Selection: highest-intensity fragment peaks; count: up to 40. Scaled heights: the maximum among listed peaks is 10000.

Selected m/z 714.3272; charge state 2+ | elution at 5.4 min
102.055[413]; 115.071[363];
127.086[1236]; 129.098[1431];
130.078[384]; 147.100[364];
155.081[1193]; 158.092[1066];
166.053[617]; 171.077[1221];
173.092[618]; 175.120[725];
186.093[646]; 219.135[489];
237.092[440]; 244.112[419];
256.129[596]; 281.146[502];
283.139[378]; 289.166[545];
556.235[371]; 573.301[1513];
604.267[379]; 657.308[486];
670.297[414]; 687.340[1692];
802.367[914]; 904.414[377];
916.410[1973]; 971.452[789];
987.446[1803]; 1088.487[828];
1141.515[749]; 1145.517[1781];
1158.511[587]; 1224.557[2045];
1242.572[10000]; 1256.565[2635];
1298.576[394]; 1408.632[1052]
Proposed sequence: NAPGTANDNPETAR
Assignment confidence: secure, 99%
Formula: C56H90N20O24
Error: -2.7 ppm
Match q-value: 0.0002
Measured neutral mass: 1426.640 Da
Order not shown by the fragments: P10-A13
Fragment ions: 102.055 [immonium E]; 127.086 [int(PG-CO)]; 155.081 [int(PG)]; 158.092 [a2]; 173.092 [int(TA)]; 175.120 [y1]; 256.129 [int(PGT)]; 283.139 [b3]; 556.235 [int(PGTAND)]; 573.301 [y5]; 657.308 [y13++]; 687.340 [y6]; 802.367 [y7]; 916.410 [y8]; 987.446 [y9]; 1088.487 [y10]; 1145.517 [y11]; 1224.557 [y12-H2O]; 1242.572 [y12]

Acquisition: Proteins were proteolysed with trypsin.